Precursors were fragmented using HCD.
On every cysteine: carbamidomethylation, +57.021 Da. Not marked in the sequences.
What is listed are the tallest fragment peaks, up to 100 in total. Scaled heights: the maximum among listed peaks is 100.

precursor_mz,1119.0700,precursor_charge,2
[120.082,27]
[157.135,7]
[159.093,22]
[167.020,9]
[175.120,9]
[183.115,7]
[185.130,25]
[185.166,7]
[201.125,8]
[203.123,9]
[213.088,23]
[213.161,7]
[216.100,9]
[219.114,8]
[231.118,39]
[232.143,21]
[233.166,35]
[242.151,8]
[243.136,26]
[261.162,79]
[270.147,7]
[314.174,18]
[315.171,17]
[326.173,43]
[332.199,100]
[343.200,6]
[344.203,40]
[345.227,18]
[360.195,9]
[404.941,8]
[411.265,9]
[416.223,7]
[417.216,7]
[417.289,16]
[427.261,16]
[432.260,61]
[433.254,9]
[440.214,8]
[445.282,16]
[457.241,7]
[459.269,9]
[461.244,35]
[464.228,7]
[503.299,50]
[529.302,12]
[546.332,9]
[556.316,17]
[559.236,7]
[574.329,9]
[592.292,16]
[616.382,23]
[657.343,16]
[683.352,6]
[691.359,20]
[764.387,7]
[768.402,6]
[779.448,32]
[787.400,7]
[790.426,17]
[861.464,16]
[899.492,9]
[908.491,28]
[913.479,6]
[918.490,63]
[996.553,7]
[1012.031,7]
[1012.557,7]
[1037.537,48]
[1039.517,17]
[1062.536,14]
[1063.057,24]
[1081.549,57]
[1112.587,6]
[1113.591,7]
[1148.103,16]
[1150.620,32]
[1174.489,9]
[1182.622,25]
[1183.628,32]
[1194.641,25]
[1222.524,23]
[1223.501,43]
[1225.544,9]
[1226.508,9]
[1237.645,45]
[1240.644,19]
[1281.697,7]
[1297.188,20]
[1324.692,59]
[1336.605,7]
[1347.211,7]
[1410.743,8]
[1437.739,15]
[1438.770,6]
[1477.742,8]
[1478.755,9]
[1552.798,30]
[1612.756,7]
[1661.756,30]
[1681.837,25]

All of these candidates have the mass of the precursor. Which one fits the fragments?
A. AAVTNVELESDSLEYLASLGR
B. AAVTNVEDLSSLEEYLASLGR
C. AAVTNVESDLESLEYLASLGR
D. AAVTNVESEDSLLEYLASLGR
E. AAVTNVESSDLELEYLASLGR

B, sequence AAVTNVEDLSSLEEYLASLGR. b and y ions matched in the spectrum: 14 for A, 19 for B, 15 for C, 14 for D and 15 for E.

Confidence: 90%
Fragment assignments:
432.260	y4
1324.692	y12
503.299	y5
1037.537	y9
1237.645	y11
1183.628	b12-H2O isotope
1150.620	y10
779.448	y7
1552.798	y14
908.491	y8
1182.622	b12-H2O
1681.837	y15
616.382	y6
232.143	y2
345.227	y3
315.171	internal VTN
556.316	b6
1039.517	y19-NH3++
175.120	y1
242.151	b3
440.214	b5-NH3
457.241	b5
343.200	b4
913.479	b9